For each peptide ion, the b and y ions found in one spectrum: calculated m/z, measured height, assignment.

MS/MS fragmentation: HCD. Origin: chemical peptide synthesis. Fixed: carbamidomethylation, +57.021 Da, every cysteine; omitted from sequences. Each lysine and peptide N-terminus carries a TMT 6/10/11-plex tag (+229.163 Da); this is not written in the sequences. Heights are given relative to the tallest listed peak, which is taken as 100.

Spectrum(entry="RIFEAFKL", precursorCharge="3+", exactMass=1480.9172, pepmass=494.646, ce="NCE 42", mz_values=np.array([132.102, 193.639, 250.181, 323.716, 386.271, 388.237, 423.755, 489.360, 497.290, 636.428, 707.465, 775.466, 836.508, 846.503, 993.572]), intensity_values=np.array([20, 50, 13, 15, 41, 77, 21, 100, 13, 59, 50, 52, 15, 24, 33]), annotation=["y1", "b1^2", "b2^2", "b3^2", "b1", "b4^2", "b5^2", "y2", "b6^2", "y3", "y4", "b4", "y5", "b5", "b6"])

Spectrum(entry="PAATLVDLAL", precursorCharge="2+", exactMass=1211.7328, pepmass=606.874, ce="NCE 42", mz_values=np.array([132.102, 203.139, 398.260, 469.297, 570.345, 683.429, 782.497, 897.524]), intensity_values=np.array([13, 12, 15, 27, 74, 67, 11, 100]), annotation=["y1", "y2", "b2", "b3", "b4", "b5", "b6", "b7"])

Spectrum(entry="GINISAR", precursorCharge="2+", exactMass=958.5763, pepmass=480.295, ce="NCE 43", mz_values=np.array([175.119, 246.156, 287.192, 333.188, 400.276, 446.272, 514.319, 560.315, 627.403, 673.399, 714.435]), intensity_values=np.array([70, 10, 21, 9, 31, 6, 100, 8, 22, 3, 13]), annotation=["y1", "y2", "b1", "y3", "b2", "y4", "b3", "y5", "b4", "y6", "b5"])

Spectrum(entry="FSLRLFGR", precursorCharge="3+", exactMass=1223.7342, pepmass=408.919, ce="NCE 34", mz_values=np.array([175.119, 190.108, 232.140, 246.650, 324.701, 367.232, 377.239, 379.209, 381.243, 423.774, 424.759, 464.271, 492.293, 497.308, 525.819, 577.355]), intensity_values=np.array([39, 4, 42, 8, 8, 77, 30, 100, 10, 15, 31, 93, 89, 22, 41, 24]), annotation=["y1", "y3^2", "y2", "y4^2", "y5^2", "b4^2", "b1", "y3", "y6^2", "b5^2", "y7^2", "b2", "y4", "b6^2", "b7^2", "b3"])